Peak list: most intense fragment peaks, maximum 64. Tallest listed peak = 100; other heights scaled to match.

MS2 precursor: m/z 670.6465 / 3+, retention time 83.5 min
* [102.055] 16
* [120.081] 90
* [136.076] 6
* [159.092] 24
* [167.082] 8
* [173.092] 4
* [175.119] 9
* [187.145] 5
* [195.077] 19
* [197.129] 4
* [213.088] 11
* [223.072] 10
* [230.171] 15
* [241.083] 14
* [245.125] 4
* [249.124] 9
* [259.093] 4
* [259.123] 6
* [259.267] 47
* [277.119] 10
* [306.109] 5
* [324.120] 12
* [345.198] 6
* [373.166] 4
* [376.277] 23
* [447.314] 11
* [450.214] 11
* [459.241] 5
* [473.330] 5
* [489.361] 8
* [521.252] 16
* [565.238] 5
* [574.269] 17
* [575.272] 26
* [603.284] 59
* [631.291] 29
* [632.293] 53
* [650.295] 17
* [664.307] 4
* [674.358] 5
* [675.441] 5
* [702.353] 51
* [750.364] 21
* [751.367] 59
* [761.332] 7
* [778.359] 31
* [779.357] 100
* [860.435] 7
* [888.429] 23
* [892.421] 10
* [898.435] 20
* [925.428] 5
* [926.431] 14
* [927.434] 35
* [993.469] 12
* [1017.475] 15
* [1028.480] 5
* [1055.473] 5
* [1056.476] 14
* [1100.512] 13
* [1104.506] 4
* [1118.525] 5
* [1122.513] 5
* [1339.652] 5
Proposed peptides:
- (+229.16)-EEDVWETLEEAGMSR, high, 99%
PTMs: a TMT 6/10/11-plex tag on the N-terminus | Molecular formula: C82[13C]4H133N20[15N]O32S | Precursor error: -3.7 ppm | Intensity explained: 30% | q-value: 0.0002 | Organism: Bacillus subtilis | Measured neutral mass: 2008.918 Da | Order taken from the database: E1-D3, L8-E9, G12-S14
Labelled peaks: E immonium 102.055 | W immonium 159.092 | y1 175.119 | tag ion 230.171 | y2-NH3 245.125 | y4 450.214 | y5 521.252 | b3 603.284 | y6 650.295 | a4 674.358 | b4 702.353 | y7-H2O 761.332 | a5 860.435 | b5 888.429 | y8 892.421 | y9 993.469 | b6 1017.475 | b7-H2O 1100.512 | y10-H2O 1104.506 | b7 1118.525 | y10 1122.513

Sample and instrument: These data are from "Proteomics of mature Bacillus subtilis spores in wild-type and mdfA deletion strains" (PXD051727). The sample material stems from Bacillus subtilis PY79. Recorded for this sample: strain: PY79; material: mature spores; extract: high pH reversed-phase peptide fraction; fraction: 1. Proteolysis was carried out with trypsin. Analysis was carried out on Orbitrap Fusion.